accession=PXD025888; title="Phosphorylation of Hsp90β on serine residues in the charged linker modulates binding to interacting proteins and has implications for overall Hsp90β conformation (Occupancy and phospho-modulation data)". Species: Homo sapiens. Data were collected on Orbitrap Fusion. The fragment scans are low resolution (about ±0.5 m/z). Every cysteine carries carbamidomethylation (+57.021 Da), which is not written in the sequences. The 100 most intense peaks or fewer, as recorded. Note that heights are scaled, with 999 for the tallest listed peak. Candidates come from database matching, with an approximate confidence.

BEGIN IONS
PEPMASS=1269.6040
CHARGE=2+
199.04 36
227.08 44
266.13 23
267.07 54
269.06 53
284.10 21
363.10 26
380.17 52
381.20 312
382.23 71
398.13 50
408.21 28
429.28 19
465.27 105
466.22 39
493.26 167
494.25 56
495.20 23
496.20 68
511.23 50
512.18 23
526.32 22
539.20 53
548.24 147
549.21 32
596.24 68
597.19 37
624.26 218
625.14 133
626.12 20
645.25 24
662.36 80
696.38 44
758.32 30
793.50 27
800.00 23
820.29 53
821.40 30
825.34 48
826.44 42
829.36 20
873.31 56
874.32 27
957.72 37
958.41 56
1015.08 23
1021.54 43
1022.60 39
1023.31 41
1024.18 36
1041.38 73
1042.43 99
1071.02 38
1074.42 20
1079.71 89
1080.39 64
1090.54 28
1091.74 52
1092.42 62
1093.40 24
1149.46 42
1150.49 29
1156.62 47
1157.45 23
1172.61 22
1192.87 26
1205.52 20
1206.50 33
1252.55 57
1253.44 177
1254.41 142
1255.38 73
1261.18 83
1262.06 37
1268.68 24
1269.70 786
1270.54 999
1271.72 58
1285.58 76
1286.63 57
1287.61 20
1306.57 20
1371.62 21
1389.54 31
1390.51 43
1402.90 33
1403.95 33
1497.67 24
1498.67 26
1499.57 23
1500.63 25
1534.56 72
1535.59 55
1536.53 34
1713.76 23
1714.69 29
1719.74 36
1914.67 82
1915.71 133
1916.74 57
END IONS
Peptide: ILEHMPVSNQK(+8)PDTDEAEDPEK(+8)
P(correct): 99%
Also possible: n/a
PTMs: a heavy SILAC label on K11 and a heavy SILAC label on K22; Monoisotopic mass: 2537.1926 Da; Precursor error: +0.3 ppm; Bonds covered: 14 of 21; Protein match: Probable ATP-dependent RNA helicase DDX23 (DDX23, Q9BUQ8); Protein positions: 566-587; Neutral mass: 2537.193 Da
Assignments:
199.04,a2
227.08,b2
266.13,y2-H2O
267.07,y2-NH3
284.10,y2
363.10,y3-H2O
381.20,y3
382.23,y3+i
465.27,a4
493.26,b4
494.25,b4+i
496.20,y4
596.24,a5
624.26,b5
696.38,y6
800.00,b14²⁺
820.29,b7
821.40,b7+i
825.34,y7
1021.54,b9
1041.38,y9
1149.46,b10
1150.49,b10+i
1156.62,y20²⁺
1253.44,y11
1254.41,y11+i
1285.58,b11
1286.63,b11+i
1371.62,y12-H2O
1389.54,y12
1497.67,b13
1498.67,b13+i
1500.63,y13-NH3
1713.76,b15
1714.69,b15+i